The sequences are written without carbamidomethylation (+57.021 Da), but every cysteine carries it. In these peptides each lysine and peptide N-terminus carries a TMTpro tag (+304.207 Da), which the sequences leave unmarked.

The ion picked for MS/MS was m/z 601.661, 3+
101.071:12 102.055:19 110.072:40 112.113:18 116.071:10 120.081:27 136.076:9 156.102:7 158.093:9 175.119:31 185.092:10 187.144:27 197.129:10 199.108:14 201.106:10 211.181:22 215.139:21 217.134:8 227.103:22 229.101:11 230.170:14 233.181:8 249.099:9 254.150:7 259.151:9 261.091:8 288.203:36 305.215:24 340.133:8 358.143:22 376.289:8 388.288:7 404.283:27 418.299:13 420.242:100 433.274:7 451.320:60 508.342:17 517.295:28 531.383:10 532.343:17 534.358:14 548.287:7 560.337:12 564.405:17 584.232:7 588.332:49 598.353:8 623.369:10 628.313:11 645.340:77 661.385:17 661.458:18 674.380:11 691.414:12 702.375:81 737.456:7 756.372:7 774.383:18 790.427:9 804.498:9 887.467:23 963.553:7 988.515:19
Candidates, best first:
* DPANITLEPMEIR, 0.99
Molecular formula: C72[13C]7H132N18[15N]2O25S; Calculated monoisotopic mass: 1801.9569 Da; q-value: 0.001; Protein match: Lysosomal alpha-mannosidase (MAN2B1, O00754); Organism: Homo sapiens; Precursor neutral mass: 1801.961 Da
Fragment annotation: 175.119 y1; 288.203 y2; 548.287 y4; 645.340 y5; 774.383 y6; 887.467 y7; 988.515 y8; 420.242 b1; 517.295 b2; 588.332 b3; 702.375 b4; 158.093 y1-17; 628.313 y5-17; 756.372 y6-18; 560.337 a3; 674.380 a4; 187.144 int. IT-28; 197.129 int. IT-18; 199.108 int. EP-28; 201.106 int. PM-28; 215.139 int. IT; 227.103 int. EP; 229.101 int. PM; 261.091 int. ME; 340.133 int. EPM-18; 358.143 int. EPM; 102.055 imm(E); 305.215 whole tag

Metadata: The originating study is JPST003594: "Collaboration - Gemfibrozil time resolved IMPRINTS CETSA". Sample species: Homo sapiens. Conditions of this sample: strain: PC3; fraction: 5. Peptides were generated by digestion with trypsin. The measurements used Q Exactive as the mass spectrometer and HCD for fragmentation.